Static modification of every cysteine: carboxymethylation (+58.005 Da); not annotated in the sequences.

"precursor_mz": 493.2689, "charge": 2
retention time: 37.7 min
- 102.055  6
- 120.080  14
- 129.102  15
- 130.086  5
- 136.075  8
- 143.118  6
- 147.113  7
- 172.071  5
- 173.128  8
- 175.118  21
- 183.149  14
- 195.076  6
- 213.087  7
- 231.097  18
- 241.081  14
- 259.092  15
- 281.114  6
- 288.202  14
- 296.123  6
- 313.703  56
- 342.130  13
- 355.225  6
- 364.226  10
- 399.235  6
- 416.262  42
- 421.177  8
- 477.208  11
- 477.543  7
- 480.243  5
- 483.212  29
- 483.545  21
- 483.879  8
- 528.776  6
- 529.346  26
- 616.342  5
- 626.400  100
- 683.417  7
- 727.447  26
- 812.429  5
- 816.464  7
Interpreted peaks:
175.118 → y(1) +R
288.202 → y(2) +L
416.262 → y(3) +Q
529.346 → y(4) +I
626.400 → y(5) +P
313.703 → y(5)++
727.447 → y(6) +T
364.226 → y(6)++
259.092 → b(2) +EE
399.235 → y(3)-NH3
355.225 → y(6)-H2O++
241.081 → b(2)-H2O
342.130 → b(3)-H2O
102.055 → a(1)
231.097 → a(2)
Candidate sequences:
1. EETPIQLR (confidence 99%)
Modified residues: none
Chemical formula: C42H72N12O15
Theoretical neutral mass: 984.5240 Da
Precursor error: -0.8 ppm
Backbone bonds with an ion: 6 of 7
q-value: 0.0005
Precursor neutral mass: 984.523 Da
Order not fixed by the main ion series: none

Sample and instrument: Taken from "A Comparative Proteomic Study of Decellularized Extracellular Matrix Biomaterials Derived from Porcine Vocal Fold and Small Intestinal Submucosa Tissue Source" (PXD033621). The sample was taken from Sus scrofa. The sample: material: vocal fold; treatment: decellularized. For digestion, trypsin was used. The mass spectrometer was Orbitrap Fusion.